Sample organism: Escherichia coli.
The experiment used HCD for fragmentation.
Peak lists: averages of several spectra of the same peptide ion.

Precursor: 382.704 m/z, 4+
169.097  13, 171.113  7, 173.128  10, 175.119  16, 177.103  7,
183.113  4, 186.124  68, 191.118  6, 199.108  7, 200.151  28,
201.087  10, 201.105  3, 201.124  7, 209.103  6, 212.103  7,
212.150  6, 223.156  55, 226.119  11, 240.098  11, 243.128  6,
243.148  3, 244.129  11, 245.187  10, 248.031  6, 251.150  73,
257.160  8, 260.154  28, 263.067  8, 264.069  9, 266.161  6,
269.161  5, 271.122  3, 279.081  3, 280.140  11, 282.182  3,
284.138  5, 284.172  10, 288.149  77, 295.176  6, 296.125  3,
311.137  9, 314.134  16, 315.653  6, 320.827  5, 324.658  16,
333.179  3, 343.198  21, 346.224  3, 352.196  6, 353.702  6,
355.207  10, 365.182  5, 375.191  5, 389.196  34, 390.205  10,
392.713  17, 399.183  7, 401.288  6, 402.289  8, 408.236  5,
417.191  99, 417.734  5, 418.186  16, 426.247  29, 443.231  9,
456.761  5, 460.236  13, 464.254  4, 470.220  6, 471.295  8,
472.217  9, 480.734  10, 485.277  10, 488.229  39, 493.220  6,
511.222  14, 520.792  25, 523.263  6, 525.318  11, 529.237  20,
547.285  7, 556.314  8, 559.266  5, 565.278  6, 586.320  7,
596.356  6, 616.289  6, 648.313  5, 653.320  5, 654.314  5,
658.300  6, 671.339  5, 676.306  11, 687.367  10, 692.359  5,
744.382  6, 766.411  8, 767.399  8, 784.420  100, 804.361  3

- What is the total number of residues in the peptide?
  It has 14 residues.

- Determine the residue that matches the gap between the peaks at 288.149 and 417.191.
  Gap: 129.042 | Match: glutamate (E) | Residue mass: 129.043

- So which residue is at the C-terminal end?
  Leucine or isoleucine (L/I).

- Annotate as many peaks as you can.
  784.420 = y7, 417.191 = b3, 288.149 = b2, 186.124 = internal-GK, 488.229 = b4, 389.196 = a3, 260.154 = a2, 520.792 = y10²⁺, 343.198 = y3, 392.713 = y7²⁺, 314.134 = internal-PTD, 460.236 = a4, 244.129 = internal-DK, 280.140 = b5²⁺, 485.277 = y9²⁺, 390.205 = a3 iso1, 201.087 = internal-EA, 687.367 = y6, 257.160 = internal-AGK, 767.399 = y7-NH3, 556.314 = y11²⁺, 471.295 = y4, 766.411 = y7-H2O, 171.113 = internal-PT-CO, 199.108 = internal-PT, 212.103 = internal-PN, 399.183 = b3-H2O, 586.320 = y5, 744.382 = b7, 470.220 = b4-H2O, 209.103 = b3²⁺, 616.289 = b6, 559.266 = b5, 653.320 = internal-PTDKPN, 456.761 = y8²⁺, 271.122 = b2-NH3, 296.125 = internal-PTD-H2O

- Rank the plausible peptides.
  1. RMEAAGKPTDKPNL	confident

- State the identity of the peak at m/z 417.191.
  The peak at m/z 417.191 is assigned to b3, which represents the first 3 residues (RME), charge 1+.

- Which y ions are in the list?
  y3, y4, y5, y6, y7, y8, y9, y10 and y11.